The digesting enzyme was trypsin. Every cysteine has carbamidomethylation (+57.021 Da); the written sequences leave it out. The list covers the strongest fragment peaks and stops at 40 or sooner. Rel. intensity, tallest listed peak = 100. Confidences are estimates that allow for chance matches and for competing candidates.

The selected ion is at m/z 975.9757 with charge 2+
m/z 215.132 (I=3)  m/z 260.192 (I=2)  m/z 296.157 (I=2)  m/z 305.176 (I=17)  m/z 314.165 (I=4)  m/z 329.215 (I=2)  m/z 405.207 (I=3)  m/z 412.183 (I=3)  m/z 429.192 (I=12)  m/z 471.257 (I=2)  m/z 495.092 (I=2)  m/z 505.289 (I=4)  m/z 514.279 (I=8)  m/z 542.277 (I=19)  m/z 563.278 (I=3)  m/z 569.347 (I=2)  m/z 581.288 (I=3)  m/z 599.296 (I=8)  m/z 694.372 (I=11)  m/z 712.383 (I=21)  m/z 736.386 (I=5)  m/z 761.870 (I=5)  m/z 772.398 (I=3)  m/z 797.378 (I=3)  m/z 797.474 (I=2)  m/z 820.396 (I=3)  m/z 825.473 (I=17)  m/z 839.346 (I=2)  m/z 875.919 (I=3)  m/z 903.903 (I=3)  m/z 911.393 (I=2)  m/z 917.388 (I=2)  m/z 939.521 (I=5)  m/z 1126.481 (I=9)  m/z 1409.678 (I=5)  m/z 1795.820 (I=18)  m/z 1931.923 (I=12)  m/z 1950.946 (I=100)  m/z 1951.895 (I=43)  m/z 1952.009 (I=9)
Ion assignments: y3 +TGK = 305.176, y5 +TV = 505.289, y8 +DCM = 911.393, y10 +NT = 1126.481, y13 +GLL = 1409.678, y14++ +I = 761.870, b3 +ELA = 314.165, b4 +D = 429.192, b5 +I = 542.277, b6 +G = 599.296, b7 +L = 712.383, b8 +L = 825.473, b9 +N = 939.521, b3-H2O = 296.157, b6-H2O = 581.288, b7-H2O = 694.372, a5 = 514.279, a8 = 797.474
Assignment: ELADIGLLNTDCMTVTGK (0.99)
Cleavages seen: 10 of 17; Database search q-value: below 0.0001; Residues whose order the peaks leave open: E1-A3, D11-M13, T14-V15, T16-K18